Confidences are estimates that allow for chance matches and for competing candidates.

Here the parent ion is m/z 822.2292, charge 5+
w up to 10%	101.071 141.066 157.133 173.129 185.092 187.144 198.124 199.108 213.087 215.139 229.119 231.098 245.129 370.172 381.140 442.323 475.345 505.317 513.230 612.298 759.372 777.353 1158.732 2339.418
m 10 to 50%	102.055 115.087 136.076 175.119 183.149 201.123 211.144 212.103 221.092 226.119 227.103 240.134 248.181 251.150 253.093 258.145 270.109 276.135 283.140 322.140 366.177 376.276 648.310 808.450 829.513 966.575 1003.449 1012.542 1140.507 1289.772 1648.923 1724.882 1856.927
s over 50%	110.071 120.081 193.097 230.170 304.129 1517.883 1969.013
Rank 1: GYTLPQGTEVFPLLGSILHDPNIFK[+229.1629]HPEEFNPDR
How sure: highly likely
Mods: a TMT 6/10/11-plex tag on K25; Precursor mass error: -0.2 ppm; Explained intensity: 78%; Backbone bonds with an ion: 9 of 33; From protein: Cytochrome P450 2S1 (CYP2S1, Q96SQ9); Organism: Homo sapiens
Identified fragments:
intact tag: 230.170
imm. F: 120.081
imm. H: 110.071
b(3)-H2O: 304.129
y(14): 1969.013
a(2): 193.097
imm. Y: 136.076
y(1): 175.119
b(2): 221.092
b(3): 322.140
y(8): 1003.449
int LP-CO: 183.149
int HD: 253.093
int LP: 211.144
int PQ: 226.119
int LHD: 366.177
b(19)(2+): 1012.542
y(9): 1140.507
int LGS: 258.145
int PQG: 283.140
int PE: 227.103
int PNIFK[+229.1629]: 829.513
int LGS-H2O: 240.134
int PNIFK[+229.1629]H: 966.575
int SI: 201.123
int LH: 251.150
imm. E: 102.055
y(5): 648.310
int PN: 212.103
int PQGTE: 513.230
imm. Q: 101.071
int PQ-CO: 198.124
int SI-CO: 173.129
int PQGTEV: 612.298
int TL-CO: 187.144
int PE-CO: 199.108
int TE: 231.098
y(3)-NH3: 370.172
int FP: 245.129
int EV: 229.119
int DP: 213.087
y(6): 777.353
int DP-CO: 185.092
int TL: 215.139

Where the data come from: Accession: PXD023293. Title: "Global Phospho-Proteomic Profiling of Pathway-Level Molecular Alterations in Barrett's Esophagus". Material from Homo sapiens was analysed. Sample details: material: esophageal biopsy; multiplexed: Barrett's esophagus, paired adjacent normal and non-Barrett's control biopsies. The sample was digested using trypsin. MS used: Q Exactive HF-X. Multiply charged fragments may be listed at their singly charged m/z, since the data were charge-deconvoluted.